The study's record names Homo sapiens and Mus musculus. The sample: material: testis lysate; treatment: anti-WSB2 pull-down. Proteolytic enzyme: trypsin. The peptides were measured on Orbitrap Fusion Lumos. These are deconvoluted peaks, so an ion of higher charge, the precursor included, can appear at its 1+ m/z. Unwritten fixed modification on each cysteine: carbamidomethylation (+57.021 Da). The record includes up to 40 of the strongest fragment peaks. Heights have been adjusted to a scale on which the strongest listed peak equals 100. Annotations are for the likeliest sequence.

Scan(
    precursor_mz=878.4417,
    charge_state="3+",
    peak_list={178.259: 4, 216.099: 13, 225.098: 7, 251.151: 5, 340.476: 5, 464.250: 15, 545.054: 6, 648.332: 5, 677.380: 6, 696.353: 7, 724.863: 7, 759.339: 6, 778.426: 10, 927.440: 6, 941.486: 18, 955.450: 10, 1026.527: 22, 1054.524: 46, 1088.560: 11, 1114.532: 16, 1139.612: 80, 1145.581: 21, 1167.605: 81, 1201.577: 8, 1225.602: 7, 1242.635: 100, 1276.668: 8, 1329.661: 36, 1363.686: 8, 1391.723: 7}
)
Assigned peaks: {"y4": 464.250, "y6 +GR": 677.380, "y7 +T": 778.426, "y8 +Y": 941.486, "y9 +F": 1088.560, "y10 +G": 1145.581, "y11 +P": 1242.635, "y12 +S": 1329.661, "b2 +SQ": 216.099, "b6": 759.339, "b8 +PV": 955.450, "b9 +V": 1054.524, "b10 +I": 1167.605, "b12++ +HS": 696.353, "y11-NH3": 1225.602, "y13-H2O++": 724.863, "a9": 1026.527, "a10": 1139.612, "int. HS": 225.098, "int. IH": 251.151}
Peptide: SQEEERPVVIHSPGFYTGRPGYK (99%)
PTMs: none; Molecular formula: C118H177N33O36; Calculated monoisotopic mass: 2632.3034 Da; Precursor error: -0.0 ppm; Intensity explained: 87%; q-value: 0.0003; Species: Mus musculus; Order not fixed by the main ion series: S1-Q2, E3-R6, P7-V8, G18-R19, P20-K23